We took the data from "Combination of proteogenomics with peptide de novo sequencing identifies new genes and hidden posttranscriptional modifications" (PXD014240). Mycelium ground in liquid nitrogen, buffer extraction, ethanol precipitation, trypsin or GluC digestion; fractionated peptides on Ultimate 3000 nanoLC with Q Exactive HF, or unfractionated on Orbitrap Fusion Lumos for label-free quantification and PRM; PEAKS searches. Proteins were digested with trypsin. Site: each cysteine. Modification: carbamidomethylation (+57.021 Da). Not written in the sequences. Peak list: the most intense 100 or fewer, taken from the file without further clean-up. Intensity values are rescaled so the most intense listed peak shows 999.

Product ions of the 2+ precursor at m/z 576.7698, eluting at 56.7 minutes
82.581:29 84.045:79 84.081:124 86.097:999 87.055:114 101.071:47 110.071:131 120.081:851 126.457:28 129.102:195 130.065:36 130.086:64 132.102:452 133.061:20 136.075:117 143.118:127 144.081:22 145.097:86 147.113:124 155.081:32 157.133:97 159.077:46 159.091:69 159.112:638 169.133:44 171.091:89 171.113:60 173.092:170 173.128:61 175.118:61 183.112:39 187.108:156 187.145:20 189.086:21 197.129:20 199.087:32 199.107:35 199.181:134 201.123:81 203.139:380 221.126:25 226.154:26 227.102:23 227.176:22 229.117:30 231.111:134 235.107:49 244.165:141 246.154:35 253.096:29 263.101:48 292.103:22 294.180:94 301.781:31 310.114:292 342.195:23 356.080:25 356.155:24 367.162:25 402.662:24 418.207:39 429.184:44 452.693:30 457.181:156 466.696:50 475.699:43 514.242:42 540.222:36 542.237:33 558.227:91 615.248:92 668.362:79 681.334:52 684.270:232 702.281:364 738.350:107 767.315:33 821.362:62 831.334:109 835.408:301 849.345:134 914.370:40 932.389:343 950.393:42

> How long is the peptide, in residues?
It has 11 residues.

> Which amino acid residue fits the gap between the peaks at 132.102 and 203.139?
Observed difference: 71.037. Matching residue: alanine (A). Residue mass: 71.037.

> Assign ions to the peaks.
y1 +L at 132.10, y2 +A at 203.14, b3 +DGH at 310.11, b4 +F at 457.18, b5 +T at 558.23, b6 +G at 615.25, b7 +S at 702.28, b8 +F at 849.35, b9 +T at 950.39, b9++ at 475.70, b3-H2O at 292.10, b5-H2O at 540.22, b7-H2O at 684.27, b8-H2O at 831.33, b9-H2O at 932.39, b9-H2O++ at 466.70, a4 at 429.18, internal-TA-CO at 145.10, internal-TA-H2O at 155.08, internal-TG at 159.08, internal-TA at 173.09, internal-SF at 235.11, immonium L/I at 86.10, immonium H at 110.07, immonium F at 120.08

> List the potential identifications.
DGHFTGSFTAL - very strong